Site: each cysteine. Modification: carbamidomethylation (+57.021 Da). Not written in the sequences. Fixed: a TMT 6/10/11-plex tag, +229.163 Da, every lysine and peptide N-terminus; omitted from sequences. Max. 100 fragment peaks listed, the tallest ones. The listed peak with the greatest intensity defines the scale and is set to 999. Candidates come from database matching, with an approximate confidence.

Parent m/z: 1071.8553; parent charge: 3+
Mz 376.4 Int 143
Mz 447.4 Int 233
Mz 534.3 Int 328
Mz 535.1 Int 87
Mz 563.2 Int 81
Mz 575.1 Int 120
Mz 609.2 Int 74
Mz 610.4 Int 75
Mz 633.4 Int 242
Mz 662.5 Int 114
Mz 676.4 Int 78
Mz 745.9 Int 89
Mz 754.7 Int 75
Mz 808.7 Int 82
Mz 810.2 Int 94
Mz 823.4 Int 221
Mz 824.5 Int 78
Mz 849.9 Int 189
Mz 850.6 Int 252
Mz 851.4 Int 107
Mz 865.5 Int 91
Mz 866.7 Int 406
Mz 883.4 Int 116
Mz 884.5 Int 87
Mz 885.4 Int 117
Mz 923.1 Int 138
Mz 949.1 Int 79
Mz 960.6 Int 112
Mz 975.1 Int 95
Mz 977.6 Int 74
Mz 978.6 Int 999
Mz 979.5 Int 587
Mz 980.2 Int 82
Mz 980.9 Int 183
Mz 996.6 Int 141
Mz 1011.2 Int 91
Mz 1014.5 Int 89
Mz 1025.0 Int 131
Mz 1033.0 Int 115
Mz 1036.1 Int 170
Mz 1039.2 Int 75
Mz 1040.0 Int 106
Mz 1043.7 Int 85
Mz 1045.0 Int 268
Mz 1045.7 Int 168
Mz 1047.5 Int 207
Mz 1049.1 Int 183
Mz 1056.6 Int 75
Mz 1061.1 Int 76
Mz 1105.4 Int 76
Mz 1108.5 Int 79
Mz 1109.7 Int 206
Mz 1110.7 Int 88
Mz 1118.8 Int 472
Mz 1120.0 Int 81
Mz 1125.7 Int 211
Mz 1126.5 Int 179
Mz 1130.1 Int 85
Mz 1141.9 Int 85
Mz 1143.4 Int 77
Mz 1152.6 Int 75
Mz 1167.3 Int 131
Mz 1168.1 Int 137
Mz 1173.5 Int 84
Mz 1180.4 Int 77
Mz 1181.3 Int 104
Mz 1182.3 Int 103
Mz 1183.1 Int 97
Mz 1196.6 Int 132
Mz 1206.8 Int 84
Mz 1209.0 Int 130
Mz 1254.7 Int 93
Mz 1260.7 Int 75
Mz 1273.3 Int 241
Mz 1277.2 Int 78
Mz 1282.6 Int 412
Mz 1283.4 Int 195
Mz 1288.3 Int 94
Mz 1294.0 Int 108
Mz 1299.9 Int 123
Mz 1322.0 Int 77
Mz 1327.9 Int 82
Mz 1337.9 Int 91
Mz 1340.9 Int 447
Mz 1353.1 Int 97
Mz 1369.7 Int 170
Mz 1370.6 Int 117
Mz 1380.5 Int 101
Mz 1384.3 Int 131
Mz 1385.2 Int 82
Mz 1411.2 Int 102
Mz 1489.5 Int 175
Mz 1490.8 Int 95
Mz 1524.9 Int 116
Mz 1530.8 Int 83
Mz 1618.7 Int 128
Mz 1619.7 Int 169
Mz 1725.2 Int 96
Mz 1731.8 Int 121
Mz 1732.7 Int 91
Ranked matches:
1. ESETFSDSS(+79.97)PIEIIDEFPTFVSAK - 0.65
2. ESETFSDS(+79.97)SPIEIIDEFPTFVSAK - 0.15
3. ESETFS(+79.97)DSSPIEIIDEFPTFVSAK - 0.10
The fragments leave the site open.
Species: Mus musculus; Observed mass: 3212.544 Da
Annotation, taking the likeliest candidate: 978.6: y7; 979.5: y7 iso1; 1118.8: b17++; 1340.9: b21++; 866.7: b13++; 534.3: y3; 1045.0: b16++; 633.4: y4; 447.4: y2; 823.4: b5; 1125.7: y8; 1109.7: b17-H2O++; 980.9: b15++; 1126.5: y8 iso1; 1036.1: b16-H2O++; 1369.7: y10; 923.1: b14++; 1196.6: y19++; 1384.3: b22++; 1167.3: b18++; 1618.7: b12; 1731.8: b13; 960.6: y7-H2O; 810.2: b12++; 1254.7: y9; 1732.7: b13 iso1; 1108.5: y8-NH3; 824.5: b5 iso1; 676.4: b4; 1260.7: y20-H2O++; 1152.6: y18++; 1039.2: prec-H3PO4+++

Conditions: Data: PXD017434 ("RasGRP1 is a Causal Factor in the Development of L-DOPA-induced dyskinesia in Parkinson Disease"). The sample derives from Mus musculus. Experimental condition: material: striatum; treatment: L-DOPA; extract: phosphopeptide enrichment (Fe-NTA). The protein sample was treated with trypsin for digestion. Spectra were acquired by CID fragmentation; the instrument was Orbitrap Fusion. MS2 resolution: low (0.5 m/z tolerance).